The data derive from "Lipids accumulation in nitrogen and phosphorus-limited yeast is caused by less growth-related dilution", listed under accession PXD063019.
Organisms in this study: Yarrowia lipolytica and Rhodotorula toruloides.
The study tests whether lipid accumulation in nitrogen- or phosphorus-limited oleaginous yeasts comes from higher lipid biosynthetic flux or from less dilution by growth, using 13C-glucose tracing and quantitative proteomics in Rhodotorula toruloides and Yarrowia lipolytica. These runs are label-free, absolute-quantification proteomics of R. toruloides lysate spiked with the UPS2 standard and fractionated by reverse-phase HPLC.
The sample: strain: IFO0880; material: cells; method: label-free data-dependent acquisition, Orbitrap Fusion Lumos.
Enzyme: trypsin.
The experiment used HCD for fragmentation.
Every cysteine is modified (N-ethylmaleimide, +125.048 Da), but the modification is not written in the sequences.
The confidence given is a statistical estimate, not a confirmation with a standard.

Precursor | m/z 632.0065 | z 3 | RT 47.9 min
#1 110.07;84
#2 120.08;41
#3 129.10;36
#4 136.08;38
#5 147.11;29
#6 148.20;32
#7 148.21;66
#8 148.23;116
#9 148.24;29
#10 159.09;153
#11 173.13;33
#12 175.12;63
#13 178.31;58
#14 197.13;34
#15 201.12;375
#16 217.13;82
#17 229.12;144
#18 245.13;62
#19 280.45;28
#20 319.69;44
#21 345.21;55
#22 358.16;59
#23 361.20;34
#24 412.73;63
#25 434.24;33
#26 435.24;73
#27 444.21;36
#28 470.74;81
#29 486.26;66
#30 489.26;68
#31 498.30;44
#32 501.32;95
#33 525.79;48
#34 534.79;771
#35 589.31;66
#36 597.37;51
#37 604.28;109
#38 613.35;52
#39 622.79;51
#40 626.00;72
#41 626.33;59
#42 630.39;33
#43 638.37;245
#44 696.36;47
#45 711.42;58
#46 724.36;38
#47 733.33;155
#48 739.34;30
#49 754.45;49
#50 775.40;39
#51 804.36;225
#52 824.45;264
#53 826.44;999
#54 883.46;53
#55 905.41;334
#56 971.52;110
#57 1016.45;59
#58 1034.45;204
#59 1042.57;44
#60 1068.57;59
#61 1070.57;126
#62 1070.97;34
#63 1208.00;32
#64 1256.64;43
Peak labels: {"y1 +K": 147.11, "y3 +PT": 345.21, "y4 +R": 501.32, "y5 +H": 638.37, "y5++": 319.69, "y6 +W": 824.45, "y6++": 412.73, "y7 +F": 971.52, "y7++": 486.26, "y8 +P": 1068.57, "y8++": 534.79, "b4": 498.30, "b5 +V": 597.37, "b6 +N": 711.42, "b7 +D": 826.44, "b9 +PF": 1070.57, "b10 +W": 1256.64, "b12++ +HR": 775.40, "y1-H2O": 129.10, "y8-H2O++": 525.79, "a9": 1042.57, "precursor-H2O+++": 626.00, "precursor-NH3+++": 626.33, "internal DI-CO": 201.12, "internal PF-CO": 217.13, "internal DI": 229.12, "internal PF": 245.13, "internal PFWHR": 724.36, "Imm-H": 110.07, "Imm-F": 120.08, "Imm-W": 159.09}
Proposed peptide: IRDIVNDPFWHRPTK, 0.99
Modified residues: none
Elemental formula: C87H132N26O22
Calculated monoisotopic mass: 1893.0009 Da
Mass error: -1.7 ppm
Explained intensity: 65%
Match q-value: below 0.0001
Precursor neutral mass: 1892.998 Da
Cleavage: one end was not made by the enzyme